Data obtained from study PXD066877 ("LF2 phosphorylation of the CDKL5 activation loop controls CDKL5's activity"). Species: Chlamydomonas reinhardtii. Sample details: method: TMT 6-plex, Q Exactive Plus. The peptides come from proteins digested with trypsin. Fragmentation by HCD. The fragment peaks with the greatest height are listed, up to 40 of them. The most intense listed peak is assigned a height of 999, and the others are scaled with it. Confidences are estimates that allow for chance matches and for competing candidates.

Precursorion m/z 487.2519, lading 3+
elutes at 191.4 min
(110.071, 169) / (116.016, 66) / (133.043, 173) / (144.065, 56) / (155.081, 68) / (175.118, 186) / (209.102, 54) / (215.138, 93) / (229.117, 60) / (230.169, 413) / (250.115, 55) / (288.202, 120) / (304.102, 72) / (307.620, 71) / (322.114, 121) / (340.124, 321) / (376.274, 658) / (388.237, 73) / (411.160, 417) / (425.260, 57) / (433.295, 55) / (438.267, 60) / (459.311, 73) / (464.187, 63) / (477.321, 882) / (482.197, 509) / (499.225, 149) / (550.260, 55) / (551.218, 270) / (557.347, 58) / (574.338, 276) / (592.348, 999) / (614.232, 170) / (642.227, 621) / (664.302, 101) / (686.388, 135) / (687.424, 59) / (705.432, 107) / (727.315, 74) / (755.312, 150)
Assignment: DSHAAC[Carbamidomethyl]LLDTK[TMT6plex] 99%
Chemical formula: C58[13C]4H103N16[15N]O21S
Error: -0.1 ppm
Protein match: Pyruvate kinase (CHLRE_05g234700v5, A0A2K3DST4)
Protein positions: 1321-1331
Order not fixed by the main ion series: D1-H3
Peaks accounted for: 110.071 is Imm-H | 133.043 is Imm-C(cam) | 209.102 is internal HA | 229.117 is internal LD | 230.169 is tag ion | 322.114 is b3-H2O | 340.124 is b3 | 376.274 is y1 | 411.160 is b4 | 459.311 is y2-H2O | 464.187 is b5-H2O | 477.321 is y2 | 482.197 is b5 | 574.338 is y3-H2O | 592.348 is y3 | 614.232 is a6 | 642.227 is b6 | 687.424 is y4-H2O | 705.432 is y4 | 727.315 is a7 | 755.312 is b7